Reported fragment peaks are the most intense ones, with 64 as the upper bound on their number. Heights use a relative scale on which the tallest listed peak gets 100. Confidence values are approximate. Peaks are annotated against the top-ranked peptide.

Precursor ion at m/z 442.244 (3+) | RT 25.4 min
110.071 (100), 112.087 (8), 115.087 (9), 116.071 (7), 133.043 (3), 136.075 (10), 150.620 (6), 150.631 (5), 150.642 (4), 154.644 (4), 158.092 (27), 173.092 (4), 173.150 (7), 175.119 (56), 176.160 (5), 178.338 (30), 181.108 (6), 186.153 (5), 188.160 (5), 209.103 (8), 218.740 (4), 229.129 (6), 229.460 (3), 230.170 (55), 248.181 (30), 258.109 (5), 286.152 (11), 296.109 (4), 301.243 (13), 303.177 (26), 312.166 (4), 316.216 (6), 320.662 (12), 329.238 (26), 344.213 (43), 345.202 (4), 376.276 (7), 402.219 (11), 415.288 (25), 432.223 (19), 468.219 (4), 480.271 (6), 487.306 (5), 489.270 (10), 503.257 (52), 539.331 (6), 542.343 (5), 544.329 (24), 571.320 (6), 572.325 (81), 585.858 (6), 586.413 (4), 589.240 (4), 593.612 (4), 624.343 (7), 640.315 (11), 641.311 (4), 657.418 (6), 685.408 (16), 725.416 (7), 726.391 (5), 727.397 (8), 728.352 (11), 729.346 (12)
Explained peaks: 175.119 [y1], 303.177 [y3], 432.223 [y4], 503.257 [y5], 640.315 [y6], 320.662 [y6++], 344.213 [b1], 572.325 [b3], 685.408 [b4], 158.092 [y1-NH3], 229.129 [y2-NH3], 286.152 [y3-NH3], 316.216 [a1], 415.288 [a2], 544.329 [a3], 657.418 [a4], 181.108 [int HA-CO], 209.103 [int HA], 258.109 [int AEG], 110.071 [imm. H], 112.087 [imm. R-NH3], 230.170 [intact tag]
Putative IDs:
#1 (tmt)-NVEIHAEGAR (prob. 99%)
PTMs: a TMT 6/10/11-plex tag on the N-terminus
Calculated mass: 1323.7098 Da
Backbone bonds with an ion: 7 of 9
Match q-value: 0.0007
Source protein: Obscurin (OBSCN, Q5VST9)
Observed mass: 1323.710 Da
Order not fixed by the main ion series: V2-E3, G8-A9

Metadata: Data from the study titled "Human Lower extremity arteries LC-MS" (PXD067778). Source species: Homo sapiens. Sample conditions: material: lower extremity artery. Proteolytic enzyme: trypsin. Fragmentation was carried out by HCD, with TripleTOF 5600 as the instrument.